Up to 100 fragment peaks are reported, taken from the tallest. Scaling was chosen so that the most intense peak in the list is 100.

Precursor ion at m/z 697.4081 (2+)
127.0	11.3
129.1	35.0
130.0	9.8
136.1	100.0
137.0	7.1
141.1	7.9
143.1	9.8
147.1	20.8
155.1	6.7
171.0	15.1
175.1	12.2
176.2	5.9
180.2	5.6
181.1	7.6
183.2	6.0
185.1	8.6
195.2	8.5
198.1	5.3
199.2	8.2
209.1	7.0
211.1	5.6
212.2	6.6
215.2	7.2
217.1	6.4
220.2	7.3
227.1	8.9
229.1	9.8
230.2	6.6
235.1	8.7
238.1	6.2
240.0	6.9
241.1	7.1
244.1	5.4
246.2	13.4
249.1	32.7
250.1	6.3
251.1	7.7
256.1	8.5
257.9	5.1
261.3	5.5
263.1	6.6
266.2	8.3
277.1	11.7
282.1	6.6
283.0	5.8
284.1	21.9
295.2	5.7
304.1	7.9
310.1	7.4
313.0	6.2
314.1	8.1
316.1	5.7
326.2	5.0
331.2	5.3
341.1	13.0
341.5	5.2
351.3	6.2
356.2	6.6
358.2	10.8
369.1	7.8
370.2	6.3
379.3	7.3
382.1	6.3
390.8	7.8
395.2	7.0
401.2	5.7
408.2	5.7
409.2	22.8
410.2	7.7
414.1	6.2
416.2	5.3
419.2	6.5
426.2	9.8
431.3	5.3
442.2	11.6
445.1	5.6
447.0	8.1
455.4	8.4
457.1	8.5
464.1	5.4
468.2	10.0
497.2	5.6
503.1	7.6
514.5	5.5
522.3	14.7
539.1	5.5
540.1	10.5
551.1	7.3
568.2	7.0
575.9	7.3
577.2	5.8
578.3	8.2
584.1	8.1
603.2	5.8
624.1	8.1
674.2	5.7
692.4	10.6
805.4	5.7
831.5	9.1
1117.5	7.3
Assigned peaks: [(147.1, "y1 +K"), (246.2, "y2 +V"), (409.2, "y3 +Y"), (522.3, "y4 +L"), (692.4, "y6 +GI"), (805.4, "y7 +I"), (277.1, "b2 +LY"), (431.3, "b4 +GP"), (129.1, "y1-H2O"), (229.1, "y2-NH3"), (316.1, "b3-H2O"), (249.1, "a2"), (136.1, "imm(Y)"), (410.2, "y3 isotope")]
Likeliest peptide: LYGPTGIGILYVK
Match confidence: 99%
PTMs: none
Chemical formula: C68H108N14O17
Precursor error: -0.0 ppm
Matched intensity: 31%
Backbone bonds with an ion: 8 of 12
Taxon: Escherichia coli
Measured neutral mass: 1392.802 Da
Order taken from the database: L1-Y2, G3-P4, T5-G6, G8-I9

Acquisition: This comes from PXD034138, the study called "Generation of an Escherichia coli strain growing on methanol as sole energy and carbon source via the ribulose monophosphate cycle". Source organism: Escherichia coli. Sample details: material: cells. Proteolytic enzyme: trypsin. Spectra from Orbitrap Fusion Lumos. Expect fragment mass errors of up to 0.5 m/z.